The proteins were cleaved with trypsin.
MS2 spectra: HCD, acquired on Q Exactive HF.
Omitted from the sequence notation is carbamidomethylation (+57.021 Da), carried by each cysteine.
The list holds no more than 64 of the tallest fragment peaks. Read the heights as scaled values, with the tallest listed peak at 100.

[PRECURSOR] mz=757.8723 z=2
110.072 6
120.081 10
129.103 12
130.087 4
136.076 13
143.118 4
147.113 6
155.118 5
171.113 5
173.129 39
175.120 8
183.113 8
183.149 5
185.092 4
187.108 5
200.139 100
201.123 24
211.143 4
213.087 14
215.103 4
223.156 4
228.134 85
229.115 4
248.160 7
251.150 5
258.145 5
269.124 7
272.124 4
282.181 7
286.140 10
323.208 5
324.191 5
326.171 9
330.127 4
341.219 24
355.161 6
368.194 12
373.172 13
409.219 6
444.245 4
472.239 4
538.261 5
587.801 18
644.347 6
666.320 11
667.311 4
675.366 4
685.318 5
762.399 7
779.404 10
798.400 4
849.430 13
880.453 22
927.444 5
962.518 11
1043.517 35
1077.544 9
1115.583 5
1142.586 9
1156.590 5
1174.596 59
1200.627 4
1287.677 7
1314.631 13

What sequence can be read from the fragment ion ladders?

Converting the precursor at m/z 757.8723 (2+) to neutral mass gives 1513.730 Da.

y ions in order from the C-terminus, measured from water plus a proton (19.018):
y1 175.120: +156.102 = R
y3 409.219: +234.099 = perhaps A + Y, or F + S, or H + P (order unknown)
y4 538.261: +129.042 = E
y5 666.320: +128.059 = Q
y6 779.404: +113.084 = L/I
y7 880.453: +101.049 = T
y8 1043.517: +163.064 = Y
y9 1142.586: +99.069 = V
y11 1314.631: +172.045 = perhaps D + G (order unknown)
Last y ion to whole peptide (MH+): 200.11 = perhaps L/I + S, or T + V (order unknown)

b ladder from the N-terminus, baseline proton = 1.007:
b2 201.123: +200.116 = perhaps L/I + S, or T + V (order unknown)
b3 258.145: +57.022 = G
b4 373.172: +115.027 = D
b5 472.239: +99.067 = V
b(n) 849.430: +377.191 = unidentified residues

Sequence with mass gaps: [gap 200.116]GDVYTLQE[gap 234.099]R. I and L are not distinguished.

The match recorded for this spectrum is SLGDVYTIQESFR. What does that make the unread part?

200.116: SL, 200.116 by calculation
234.099: SF, 234.100 by calculation
The whole peptide comes to 1513.741 Da, against 1513.730 measured.

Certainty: probable
Peak assignments:
y(1)	175.120
y(3)	409.219
y(4)	538.261
y(5)	666.320
y(6)	779.404
y(7)	880.453
y(8)	1043.517
y(9)	1142.586
y(11)	1314.631
b(2)	201.123
b(3)	258.145
b(4)	373.172
b(5)	472.239
b(8)	849.430
b(2)-H2O	183.113
b(4)-H2O	355.161
a(2)	173.129
a(5)	444.245
int(GDV)	272.124
int(LGD)	286.140
imm(F)	120.081
imm(Y)	136.076